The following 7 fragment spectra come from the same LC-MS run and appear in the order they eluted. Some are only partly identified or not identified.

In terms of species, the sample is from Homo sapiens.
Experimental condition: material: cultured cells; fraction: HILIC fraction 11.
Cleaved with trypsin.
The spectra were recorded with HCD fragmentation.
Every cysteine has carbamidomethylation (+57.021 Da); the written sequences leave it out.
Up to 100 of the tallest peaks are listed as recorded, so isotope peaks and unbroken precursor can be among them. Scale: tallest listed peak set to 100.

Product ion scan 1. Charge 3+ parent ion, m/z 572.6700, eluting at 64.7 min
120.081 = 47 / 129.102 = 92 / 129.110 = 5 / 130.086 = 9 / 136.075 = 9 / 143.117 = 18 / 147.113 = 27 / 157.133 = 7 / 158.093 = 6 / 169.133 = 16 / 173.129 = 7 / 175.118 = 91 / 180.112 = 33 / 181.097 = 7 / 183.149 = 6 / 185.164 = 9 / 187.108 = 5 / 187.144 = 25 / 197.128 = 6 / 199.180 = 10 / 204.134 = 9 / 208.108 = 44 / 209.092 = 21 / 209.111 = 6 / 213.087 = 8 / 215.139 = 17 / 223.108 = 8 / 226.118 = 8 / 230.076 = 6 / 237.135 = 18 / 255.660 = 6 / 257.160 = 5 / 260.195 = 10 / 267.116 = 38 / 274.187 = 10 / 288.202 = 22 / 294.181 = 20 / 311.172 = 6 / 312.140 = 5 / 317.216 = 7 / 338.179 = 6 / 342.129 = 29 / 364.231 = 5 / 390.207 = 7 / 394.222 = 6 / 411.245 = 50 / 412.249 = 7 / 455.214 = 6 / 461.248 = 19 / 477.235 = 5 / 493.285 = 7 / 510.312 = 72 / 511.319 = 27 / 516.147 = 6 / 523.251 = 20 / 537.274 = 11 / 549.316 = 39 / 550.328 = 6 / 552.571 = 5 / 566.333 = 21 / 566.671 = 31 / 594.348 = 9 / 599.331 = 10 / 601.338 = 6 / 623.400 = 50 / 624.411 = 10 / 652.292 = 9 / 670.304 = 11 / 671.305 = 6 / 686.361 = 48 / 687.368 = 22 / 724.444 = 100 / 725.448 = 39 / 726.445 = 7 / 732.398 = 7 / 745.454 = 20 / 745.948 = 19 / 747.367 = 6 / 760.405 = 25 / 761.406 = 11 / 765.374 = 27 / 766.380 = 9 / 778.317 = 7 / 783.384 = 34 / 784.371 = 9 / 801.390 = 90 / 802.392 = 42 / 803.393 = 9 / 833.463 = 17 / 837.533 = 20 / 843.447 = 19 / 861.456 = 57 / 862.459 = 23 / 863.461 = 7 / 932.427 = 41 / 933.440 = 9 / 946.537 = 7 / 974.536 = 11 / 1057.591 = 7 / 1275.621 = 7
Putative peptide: QPLARPNTLTLVHVR at M+1
Confidence in the match: very low, 30%
Competing matches: Q[Deamidated]PLARPNTLTLVHVR (very low, 30%); QPLARPN[Deamidated]TLTLVHVR (very low, 30%)
Protein: Nuclear pore complex protein Nup155 (NUP155, O75694)
Peak assignments under the best match:
  724.444 y6+
  175.118 y1+
  510.312 y4+
  861.456 b8-NH3+
  623.400 y5+
  411.245 y3+
  208.108 b2-H2O+
  549.316 b5-NH3+
  725.448 y6+ isotope
  511.319 y4+ isotope
  760.405 b7-NH3+
  862.459 b8-NH3+ isotope
  566.333 b5+
  209.092 b2-NH3+
  837.533 y7+
  745.454 y13++
  761.406 b7-NH3+ isotope
  974.536 b9-NH3+
  274.187 y2+
  594.348 b11-H2O++
  226.118 b2+
  493.285 y4-NH3+
  726.445 y6+ 2nd isotope
  412.249 y3+ isotope
  863.461 b8-NH3+ 2nd isotope
  158.093 y1-NH3+
  209.111 b2-H2O+ isotope
  394.222 y3-NH3+
  255.660 y4++
  257.160 y2-NH3+

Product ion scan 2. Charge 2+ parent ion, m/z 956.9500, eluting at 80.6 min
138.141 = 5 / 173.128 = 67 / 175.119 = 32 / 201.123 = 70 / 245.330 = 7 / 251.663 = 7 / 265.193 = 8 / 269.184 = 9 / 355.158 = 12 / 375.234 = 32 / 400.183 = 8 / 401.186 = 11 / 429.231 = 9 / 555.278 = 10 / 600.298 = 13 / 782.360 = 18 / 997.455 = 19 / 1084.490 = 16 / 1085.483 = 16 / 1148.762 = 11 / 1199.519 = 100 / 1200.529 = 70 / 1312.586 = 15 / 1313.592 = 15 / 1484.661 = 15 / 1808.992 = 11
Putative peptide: SLLDGNIDSSQYEDSLR at M+1
Confidence in the match: high, 90%
Competing matches: -
Protein: Paired amphipathic helix protein Sin3a (SIN3A, Q96ST3)
Peak assignments:
  1199.519 y10+
  201.123 b2+
  1200.529 y10+ isotope
  173.128 a2+
  175.119 y1+
  375.234 y3+
  997.455 y8+
  782.360 y6+
  1084.490 y9+
  1312.586 y11+
  1313.592 y11+ isotope
  600.298 b6+
  429.231 b4+
  400.183 int. LDGN

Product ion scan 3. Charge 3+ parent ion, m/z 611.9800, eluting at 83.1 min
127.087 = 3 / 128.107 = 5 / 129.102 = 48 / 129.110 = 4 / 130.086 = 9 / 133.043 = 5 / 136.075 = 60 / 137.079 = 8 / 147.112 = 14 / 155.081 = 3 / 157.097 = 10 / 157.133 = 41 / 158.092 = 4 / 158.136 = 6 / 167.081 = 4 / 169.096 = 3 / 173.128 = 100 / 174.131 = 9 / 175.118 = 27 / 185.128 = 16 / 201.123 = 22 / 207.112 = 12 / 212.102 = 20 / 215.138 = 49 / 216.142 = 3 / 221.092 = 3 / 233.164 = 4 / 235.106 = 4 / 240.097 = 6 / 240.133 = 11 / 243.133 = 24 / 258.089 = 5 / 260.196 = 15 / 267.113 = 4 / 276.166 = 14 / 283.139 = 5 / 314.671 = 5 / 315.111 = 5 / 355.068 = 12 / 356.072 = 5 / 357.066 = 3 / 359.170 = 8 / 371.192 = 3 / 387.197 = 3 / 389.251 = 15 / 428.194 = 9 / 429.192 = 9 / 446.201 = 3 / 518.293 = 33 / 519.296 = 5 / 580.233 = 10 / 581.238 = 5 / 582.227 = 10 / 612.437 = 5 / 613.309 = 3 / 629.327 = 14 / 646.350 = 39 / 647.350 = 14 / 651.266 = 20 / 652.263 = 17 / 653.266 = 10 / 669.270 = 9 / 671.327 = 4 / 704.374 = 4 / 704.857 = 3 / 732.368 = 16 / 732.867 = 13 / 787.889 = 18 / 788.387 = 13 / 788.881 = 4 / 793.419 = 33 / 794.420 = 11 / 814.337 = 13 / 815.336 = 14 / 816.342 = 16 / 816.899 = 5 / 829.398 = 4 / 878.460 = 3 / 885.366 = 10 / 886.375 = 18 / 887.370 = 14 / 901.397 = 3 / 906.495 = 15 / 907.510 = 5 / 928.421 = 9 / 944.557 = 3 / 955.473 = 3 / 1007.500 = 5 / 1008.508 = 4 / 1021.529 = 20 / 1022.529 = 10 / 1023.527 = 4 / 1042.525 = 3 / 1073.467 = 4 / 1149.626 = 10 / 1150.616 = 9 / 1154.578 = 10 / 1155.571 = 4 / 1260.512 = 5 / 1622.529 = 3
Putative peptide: LEQGPCKDLFQELTR
Confidence in the match: very high, 99%
Competing matches: -
Protein: G protein-coupled receptor kinase 6 (GRK6, P43250)
Peak assignments:
  215.138 a2+
  646.350 y5+
  793.419 y6+
  518.293 y4+
  175.118 y1+
  243.133 b2+
  1021.529 y8+
  787.889 y13-NH3++
  732.368 y12++
  389.251 y3+
  906.495 y7+
  629.327 y5-NH3+
  647.350 y5+ isotope
  276.166 y2+
  788.387 y13-NH3++ isotope
  732.867 y12++ isotope
  794.420 y6+ isotope
  1022.529 y8+ isotope
  1149.626 y9+
  928.421 b8+
  519.296 y4+ isotope
  133.043 immonium C(cam)
  283.139 int. QGP
  315.111 int. GPC
  314.671 y5-H2O++
  1023.527 y8+ 2nd isotope
  158.092 y1-NH3+
  371.192 b3+
  216.142 a2+ isotope
Further peaks fit a co-eluting peptide: AISEPNFSVAYANMCR, charge 3, m/z 610.61; its peaks: b2+ 185.128, y4+ 580.233, y5+ 651.266, y6+ 814.337, y7+ 885.366

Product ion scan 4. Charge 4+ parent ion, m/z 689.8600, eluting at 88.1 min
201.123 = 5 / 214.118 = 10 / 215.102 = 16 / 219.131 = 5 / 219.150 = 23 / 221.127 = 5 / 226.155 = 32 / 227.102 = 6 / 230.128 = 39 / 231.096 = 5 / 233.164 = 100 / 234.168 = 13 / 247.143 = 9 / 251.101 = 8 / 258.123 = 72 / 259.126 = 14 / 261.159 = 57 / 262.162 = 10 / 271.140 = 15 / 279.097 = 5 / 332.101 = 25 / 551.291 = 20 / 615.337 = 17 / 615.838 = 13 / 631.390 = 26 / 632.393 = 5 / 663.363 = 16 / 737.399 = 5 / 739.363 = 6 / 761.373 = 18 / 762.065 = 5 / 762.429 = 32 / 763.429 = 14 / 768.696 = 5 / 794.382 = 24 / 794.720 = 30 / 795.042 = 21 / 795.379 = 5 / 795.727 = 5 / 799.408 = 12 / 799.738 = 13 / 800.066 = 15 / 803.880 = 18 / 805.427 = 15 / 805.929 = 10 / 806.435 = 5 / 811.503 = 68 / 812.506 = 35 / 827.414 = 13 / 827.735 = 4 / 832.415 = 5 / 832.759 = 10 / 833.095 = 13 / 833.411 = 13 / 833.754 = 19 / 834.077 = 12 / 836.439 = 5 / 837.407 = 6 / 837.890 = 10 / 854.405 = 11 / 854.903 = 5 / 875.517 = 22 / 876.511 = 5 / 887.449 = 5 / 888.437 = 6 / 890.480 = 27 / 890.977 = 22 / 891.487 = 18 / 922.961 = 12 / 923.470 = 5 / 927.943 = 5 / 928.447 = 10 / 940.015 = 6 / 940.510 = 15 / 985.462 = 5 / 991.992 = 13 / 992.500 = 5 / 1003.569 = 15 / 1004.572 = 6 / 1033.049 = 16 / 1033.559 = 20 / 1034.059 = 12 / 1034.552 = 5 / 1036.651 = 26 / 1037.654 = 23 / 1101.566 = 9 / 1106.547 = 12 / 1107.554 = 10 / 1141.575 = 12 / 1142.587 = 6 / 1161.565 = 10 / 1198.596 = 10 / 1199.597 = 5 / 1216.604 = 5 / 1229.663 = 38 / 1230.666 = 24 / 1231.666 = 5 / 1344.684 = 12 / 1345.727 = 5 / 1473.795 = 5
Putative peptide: IFVNGCWVGIHKDPEQLMNTLRK at M+1
Confidence in the match: high, 90%
Competing matches: -
Protein: DNA-directed RNA polymerase II subunit RPB2 (POLR2B, P30876)
Peak assignments:
  233.164 a2+
  261.159 b2+
  1229.663 y10+
  762.429 y6+
  890.480 y15++
  631.390 y5+
  332.101 int. NGC
  1230.666 y10+ isotope
  890.977 y15++ isotope
  875.517 y7+
  1033.559 y17++ isotope
  615.337 y10++
  1033.049 y17++
  271.140 int. VNG
  800.066 y20+++ 2nd isotope
  805.427 y13++
  1003.569 y8+
  940.510 y16++ isotope
  763.429 y6+ isotope
  234.168 a2+ isotope
  615.838 y10++ isotope
  799.738 y20+++ isotope
  1141.575 y19++
  1034.059 y17++ 2nd isotope
  1344.684 y11+
  799.408 y20+++
  1161.565 b20-H2O++
  805.929 y13++ isotope
  262.162 b2+ isotope
  1198.596 y20++
  940.015 y16++
  1004.572 y8+ isotope
  806.435 y13++ 2nd isotope
  1231.666 y10+ 2nd isotope
  832.415 y21+++
  632.393 y5+ isotope
  1034.552 y17++ 3rd isotope

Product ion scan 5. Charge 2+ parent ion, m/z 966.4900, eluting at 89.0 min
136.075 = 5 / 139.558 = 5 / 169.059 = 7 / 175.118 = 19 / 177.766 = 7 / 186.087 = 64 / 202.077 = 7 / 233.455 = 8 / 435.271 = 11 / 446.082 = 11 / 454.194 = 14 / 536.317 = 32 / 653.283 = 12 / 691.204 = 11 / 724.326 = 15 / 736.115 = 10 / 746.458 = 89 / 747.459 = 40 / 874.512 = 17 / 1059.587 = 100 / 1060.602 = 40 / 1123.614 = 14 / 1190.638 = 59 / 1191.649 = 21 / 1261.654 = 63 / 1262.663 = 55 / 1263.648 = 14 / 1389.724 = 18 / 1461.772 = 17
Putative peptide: ANIGDAQAMGQQPITFLR at M+1
Confidence in the match: high, 85%
Competing matches: another sequence or form (very low, 15%)
Protein: Alanine aminotransferase 2 (GPT2, Q8TD30)
Peak assignments:
  1059.587 y9+
  746.458 y6+
  186.087 b2+
  1261.654 y11+
  1190.638 y10+
  1262.663 y11+ isotope
  747.459 y6+ isotope
  536.317 y4+
  1191.649 y10+ isotope
  175.118 y1+
  1389.724 y12+
  874.512 y7+
  724.326 b8-NH3+
  454.194 b5-NH3+
  653.283 b7-NH3+
  435.271 y3+
  169.059 b2-NH3+

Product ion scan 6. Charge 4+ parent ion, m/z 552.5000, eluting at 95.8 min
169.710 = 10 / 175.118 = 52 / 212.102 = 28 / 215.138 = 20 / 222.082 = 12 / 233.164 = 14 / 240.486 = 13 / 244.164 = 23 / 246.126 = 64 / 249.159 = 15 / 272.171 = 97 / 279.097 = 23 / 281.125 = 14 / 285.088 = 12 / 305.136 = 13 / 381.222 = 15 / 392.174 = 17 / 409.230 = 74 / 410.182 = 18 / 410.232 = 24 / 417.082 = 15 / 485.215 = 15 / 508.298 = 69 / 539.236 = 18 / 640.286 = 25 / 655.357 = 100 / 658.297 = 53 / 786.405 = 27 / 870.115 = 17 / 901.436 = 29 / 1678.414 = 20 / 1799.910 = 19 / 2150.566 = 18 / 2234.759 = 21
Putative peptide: ANHSFTPN[Deamidated]CIYDMFVHPR
Confidence in the match: very high, 98%
Competing matches: -
Protein: Histone-lysine N-methyltransferase SETD7 (SETD7, Q8WTS6)
Peak assignments:
  655.357 y5+
  272.171 y2+
  409.230 y3+
  508.298 y4+
  658.297 b6+
  175.118 y1+
  901.436 y7+
  786.405 y6+
  640.286 b6-H2O+
  410.232 y3+ isotope
  279.097 int. YD
  539.236 b5-H2O+
  410.182 b4+
  305.136 b3-H2O+

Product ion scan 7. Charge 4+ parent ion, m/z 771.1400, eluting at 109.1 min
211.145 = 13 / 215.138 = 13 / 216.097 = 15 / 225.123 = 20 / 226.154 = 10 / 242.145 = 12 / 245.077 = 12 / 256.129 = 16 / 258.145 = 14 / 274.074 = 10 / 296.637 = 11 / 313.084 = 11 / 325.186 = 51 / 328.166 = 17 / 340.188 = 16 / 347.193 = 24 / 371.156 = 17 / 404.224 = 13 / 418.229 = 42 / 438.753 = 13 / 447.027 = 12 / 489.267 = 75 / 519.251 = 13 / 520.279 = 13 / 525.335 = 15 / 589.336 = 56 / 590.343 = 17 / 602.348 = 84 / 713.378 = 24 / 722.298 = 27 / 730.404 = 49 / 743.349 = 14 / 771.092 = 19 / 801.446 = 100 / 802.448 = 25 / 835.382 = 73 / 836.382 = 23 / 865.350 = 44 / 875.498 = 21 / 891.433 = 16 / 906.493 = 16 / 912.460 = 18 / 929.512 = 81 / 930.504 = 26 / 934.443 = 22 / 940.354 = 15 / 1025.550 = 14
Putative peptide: SPASDTYIVFGEAKIEDLSQQAQLAAAEK at M+1
Confidence in the match: high, 85%
Competing matches: another sequence or form (very low, 15%)
Protein: Nascent polypeptide-associated complex subunit alpha (NACA, Q13765)
Peak assignments:
  801.446 y8+
  602.348 y6+
  929.512 y9+
  489.267 y5+
  835.382 b8+
  730.404 y7+
  418.229 y4+
  722.298 b7+
  802.448 y8+ isotope
  347.193 y3+
  713.378 y7-NH3+
  836.382 b8+ isotope
  934.443 b9+
  371.156 int. PASD
  256.129 b3+
  216.097 int. SQ
  258.145 y2-H2O+
  520.279 y10-H2O++
  245.077 int. ED